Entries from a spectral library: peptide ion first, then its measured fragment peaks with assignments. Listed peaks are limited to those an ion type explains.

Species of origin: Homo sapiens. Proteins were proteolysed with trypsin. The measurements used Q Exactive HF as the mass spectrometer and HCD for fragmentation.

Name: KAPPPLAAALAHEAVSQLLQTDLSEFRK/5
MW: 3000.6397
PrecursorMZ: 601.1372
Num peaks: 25
120.081 100 F immonium
129.102 55 y1-H2O
130.086 41 y1-NH3
147.113 46 y1
200.139 8 b2
246.153 30 b5^2
280.165 7 b3-NH3
297.193 8 b3
365.218 12 b8-NH3^2
377.218 9 b4-NH3
394.244 48 b4
450.280 7 y3
553.285 10 y9-H2O^2
553.781 11 y9-NH3^2
604.383 23 b6
618.832 14 y10^2
634.363 8 b13^2
666.358 16 y5
669.879 13 b14^2
675.373 10 y11^2
779.441 8 y6
894.471 22 y7
995.517 27 y8
1106.552 8 y9-NH3
1123.571 21 y9
Estimated confidence: confident, 99%